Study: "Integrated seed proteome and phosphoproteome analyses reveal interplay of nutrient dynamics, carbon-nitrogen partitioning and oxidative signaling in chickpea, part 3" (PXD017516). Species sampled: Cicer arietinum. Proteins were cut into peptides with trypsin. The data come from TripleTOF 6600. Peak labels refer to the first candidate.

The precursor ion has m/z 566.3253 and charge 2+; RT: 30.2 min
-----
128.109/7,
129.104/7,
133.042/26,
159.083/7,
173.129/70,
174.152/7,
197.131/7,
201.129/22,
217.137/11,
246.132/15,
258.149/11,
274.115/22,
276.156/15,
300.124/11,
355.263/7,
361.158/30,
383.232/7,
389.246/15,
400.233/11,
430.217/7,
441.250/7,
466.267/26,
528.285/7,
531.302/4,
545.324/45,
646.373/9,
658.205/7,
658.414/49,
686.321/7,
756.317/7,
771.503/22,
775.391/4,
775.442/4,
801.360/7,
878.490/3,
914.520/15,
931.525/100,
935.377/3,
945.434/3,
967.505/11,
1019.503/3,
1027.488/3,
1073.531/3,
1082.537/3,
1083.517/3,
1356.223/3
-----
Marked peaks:
- 276.156: y2
- 389.246: y3
- 545.324: y5
- 658.414: y6
- 771.503: y7
- 931.525: y8
- 466.267: y8++
- 361.158: b3
- 129.104: y1-H2O
- 258.149: y2-H2O
- 173.129: a2
- 133.042: imm(C(cam))
Rank 1: TVC[Carbamidomethyl]LIGVIEK
Est. probability: 99%
Formula: C50H90N12O15S
Theoretical neutral mass: 1130.6369 Da
Share of listed intensity explained: 61%
Backbone bonds with an ion: 6 of 9
Protein match: Uncharacterized protein ZK546.14 (LOC101501132, A0A1S2YXH1)
Organism: Cicer arietinum
Order not fixed by the main ion series: T1-V2, G6-V7, E9-K10